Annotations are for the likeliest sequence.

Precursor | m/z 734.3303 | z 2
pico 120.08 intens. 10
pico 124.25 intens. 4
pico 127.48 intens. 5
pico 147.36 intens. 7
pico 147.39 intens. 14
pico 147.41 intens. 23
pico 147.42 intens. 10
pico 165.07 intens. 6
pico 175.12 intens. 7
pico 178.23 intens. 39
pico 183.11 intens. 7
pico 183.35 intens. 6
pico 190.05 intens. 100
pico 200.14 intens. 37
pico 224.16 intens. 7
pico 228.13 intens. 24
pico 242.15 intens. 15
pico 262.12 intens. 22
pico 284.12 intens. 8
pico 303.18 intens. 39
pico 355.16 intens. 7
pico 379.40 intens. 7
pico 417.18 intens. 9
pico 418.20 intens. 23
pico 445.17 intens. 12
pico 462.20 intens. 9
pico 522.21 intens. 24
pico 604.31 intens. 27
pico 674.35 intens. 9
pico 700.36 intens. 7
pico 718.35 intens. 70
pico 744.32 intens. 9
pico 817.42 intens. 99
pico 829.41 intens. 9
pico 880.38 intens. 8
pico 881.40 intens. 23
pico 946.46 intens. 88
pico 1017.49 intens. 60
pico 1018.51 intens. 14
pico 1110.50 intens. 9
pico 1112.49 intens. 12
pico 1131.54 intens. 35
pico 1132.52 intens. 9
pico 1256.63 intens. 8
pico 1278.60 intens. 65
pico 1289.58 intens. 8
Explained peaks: 175.12 (y1), 303.18 (y3), 418.20 (y4), 604.31 (y6), 718.35 (y7), 817.42 (y8), 946.46 (y9), 1017.49 (y10), 1131.54 (y11), 1278.60 (y12), 190.05 (b1), 522.21 (b4), 262.12 (int FN), 462.20 (int FNAE), 120.08 (F immonium)
Peptide call: [Acetyl]-M[Oxidation]FNAEVNSVDAGR (99%)
Mods: acetylation on the N-terminus and oxidation on M1 | Mass error: +0.0 ppm | Intensity explained: 65% | Protein match: TIP41-like protein (LOC113508434, A0A7E5X4F0) | Protein positions: 1-13

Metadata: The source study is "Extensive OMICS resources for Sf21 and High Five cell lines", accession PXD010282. The study covers Spodoptera frugiperda and Trichoplusia ni. The sample: strain: High Five; material: cells; extract: tryptic peptides, high pH reversed-phase prefractionated; method: MaxQuant Andromeda peak list, HCD FTMS. For digestion, trypsin was used. Multiply charged fragments may be listed at their singly charged m/z, since the data were charge-deconvoluted.